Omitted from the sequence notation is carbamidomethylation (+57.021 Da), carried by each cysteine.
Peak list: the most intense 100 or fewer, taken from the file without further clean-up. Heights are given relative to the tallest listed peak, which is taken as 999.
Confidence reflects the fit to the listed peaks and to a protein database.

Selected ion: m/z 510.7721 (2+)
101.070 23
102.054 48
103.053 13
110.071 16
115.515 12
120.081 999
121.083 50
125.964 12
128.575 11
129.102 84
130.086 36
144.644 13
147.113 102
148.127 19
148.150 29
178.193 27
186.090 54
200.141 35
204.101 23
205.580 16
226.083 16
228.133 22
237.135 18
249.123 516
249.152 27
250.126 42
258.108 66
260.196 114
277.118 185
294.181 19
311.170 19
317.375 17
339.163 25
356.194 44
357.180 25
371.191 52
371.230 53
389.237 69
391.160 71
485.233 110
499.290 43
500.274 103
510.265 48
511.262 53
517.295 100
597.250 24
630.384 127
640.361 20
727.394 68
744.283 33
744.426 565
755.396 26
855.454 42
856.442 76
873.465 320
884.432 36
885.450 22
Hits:
* FENLQELK [0.99]
PTMs: none; Molecular formula: C46H73N11O15; Mass error: +0.9 ppm; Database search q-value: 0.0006; Neutral mass: 1019.530 Da
Identified fragments: 147.113: y1; 260.196: y2; 389.237: y3; 517.295: y4; 630.384: y5; 744.426: y6; 873.465: y7; 277.118: b2; 391.160: b3; 129.102: y1-H2O; 130.086: y1-NH3; 371.230: y3-H2O; 499.290: y4-H2O; 500.274: y4-NH3; 727.394: y6-NH3; 855.454: y7-H2O; 856.442: y7-NH3; 249.123: a2; 200.141: int(NL-CO); 228.133: int(NL); 258.108: int(QE); 356.194: int(NLQ); 371.191: int(LQE); 485.233: int(ENLQ); 101.070: imm. Q; 102.054: imm. E; 120.081: imm. F; 121.083: imm. F 13C; 250.126: a2 13C

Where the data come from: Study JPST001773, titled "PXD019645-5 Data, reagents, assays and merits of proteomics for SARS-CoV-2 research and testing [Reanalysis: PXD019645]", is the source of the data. The proteins had been digested by trypsin. Acquisition was done on Orbitrap Fusion Lumos.